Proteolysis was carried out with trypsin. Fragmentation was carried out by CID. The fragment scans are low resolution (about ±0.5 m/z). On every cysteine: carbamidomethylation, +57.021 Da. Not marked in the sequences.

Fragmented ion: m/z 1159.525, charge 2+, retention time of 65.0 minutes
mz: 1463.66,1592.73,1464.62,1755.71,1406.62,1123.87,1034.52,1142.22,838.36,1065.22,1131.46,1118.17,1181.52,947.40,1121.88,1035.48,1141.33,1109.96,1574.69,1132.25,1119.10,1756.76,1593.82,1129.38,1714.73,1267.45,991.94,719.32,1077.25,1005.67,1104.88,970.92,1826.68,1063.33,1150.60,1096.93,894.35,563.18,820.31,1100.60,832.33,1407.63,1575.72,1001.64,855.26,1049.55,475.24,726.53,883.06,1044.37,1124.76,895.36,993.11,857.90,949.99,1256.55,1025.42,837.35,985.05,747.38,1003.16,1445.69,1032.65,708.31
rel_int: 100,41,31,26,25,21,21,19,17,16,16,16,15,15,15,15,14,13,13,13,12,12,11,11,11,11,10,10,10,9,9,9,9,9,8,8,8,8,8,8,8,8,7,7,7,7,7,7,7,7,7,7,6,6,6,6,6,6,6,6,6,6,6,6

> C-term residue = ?
K, that is, lysine.

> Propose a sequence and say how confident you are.
FTENAYEGPQFSDLDESLQK (almost certain, 99%)

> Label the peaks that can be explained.
563.18: b5
708.31: b6-H2O
719.32: y6
832.33: y7
837.35: b7-H2O
838.36: b7-NH3
855.26: b7
894.35: b8-H2O
947.40: y8
970.92: y17²⁺
1034.52: y9
1035.48: y9 isotope
1150.60: precursor-H2O²⁺
1181.52: y10
1256.55: a11
1267.45: b11-NH3
1406.62: y12
1407.63: y12 isotope
1445.69: y13-H2O
1463.66: y13
1464.62: y13 isotope
1574.69: y14-H2O
1592.73: y14
1593.82: y14 isotope
1714.73: b15
1755.71: y15
1756.76: y15 isotope
1826.68: b16-NH3 or y16